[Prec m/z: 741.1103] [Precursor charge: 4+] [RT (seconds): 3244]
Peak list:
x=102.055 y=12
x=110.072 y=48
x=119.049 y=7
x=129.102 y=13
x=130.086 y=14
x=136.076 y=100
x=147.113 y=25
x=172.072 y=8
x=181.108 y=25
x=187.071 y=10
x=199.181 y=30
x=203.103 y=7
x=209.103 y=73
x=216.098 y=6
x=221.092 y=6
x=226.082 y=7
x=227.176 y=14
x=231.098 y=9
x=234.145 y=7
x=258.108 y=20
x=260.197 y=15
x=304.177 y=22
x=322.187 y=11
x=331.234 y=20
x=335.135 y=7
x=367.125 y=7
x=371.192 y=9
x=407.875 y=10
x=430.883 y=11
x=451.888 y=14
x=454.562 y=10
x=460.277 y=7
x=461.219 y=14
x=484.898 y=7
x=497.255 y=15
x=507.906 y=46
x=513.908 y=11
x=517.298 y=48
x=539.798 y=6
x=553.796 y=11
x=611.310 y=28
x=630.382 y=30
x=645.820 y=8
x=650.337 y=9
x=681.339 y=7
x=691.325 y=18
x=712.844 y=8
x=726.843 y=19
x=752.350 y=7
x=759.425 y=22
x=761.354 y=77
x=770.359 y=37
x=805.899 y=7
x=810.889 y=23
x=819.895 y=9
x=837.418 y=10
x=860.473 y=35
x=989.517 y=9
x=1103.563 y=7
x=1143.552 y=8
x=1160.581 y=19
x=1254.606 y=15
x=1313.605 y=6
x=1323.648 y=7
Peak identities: 147.113 = y1, 260.197 = y2, 331.234 = y3, 460.277 = y4, 517.298 = y5, 630.382 = y6, 759.425 = y7, 860.473 = y8, 989.517 = y9, 1103.563 = y10, 1160.581 = y11, 1323.648 = y12, 209.103 = b2, 322.187 = b3, 497.255 = b9^2, 553.796 = b10^2, 611.310 = b11^2, 407.875 = b11^3, 691.325 = b12^2, 461.219 = b12^3, 726.843 = b13^2, 484.898 = b13^3, 770.359 = b14^2, 513.908 = b14^3, 819.895 = b15^2, 129.102 = y1-H2O, 130.086 = y1-NH3, 1143.552 = y11-NH3, 304.177 = b3-H2O, 761.354 = b14-H2O^2, 810.889 = b15-H2O^2, 181.108 = a2, 172.072 = internal GN, 187.071 = internal GE, 203.103 = internal ET-CO, 216.098 = internal SAG, 221.092 = internal GY, 231.098 = internal ET, 258.108 = internal GEA, 335.135 = internal YGN, 371.192 = internal IGEA, 102.055 = imm E, 110.072 = imm H, 136.076 = imm Y
Match: HALSAGYRHIDC[+57.0215]ASVYGNETEIGEALK - 0.99
Modifications: carbamidomethylation on C12
Molecular formula: C127H197N37O43S
Monoisotopic mass: 2960.4087 Da
Precursor mass error: +1.2 ppm
Bonds covered: 20 of 26
Order taken from the database: H1-A2, S4-H9

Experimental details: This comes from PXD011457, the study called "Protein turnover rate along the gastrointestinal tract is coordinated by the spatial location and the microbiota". Material from Mus musculus was analysed. The digest was prepared with trypsin. The data were collected using HCD fragmentation.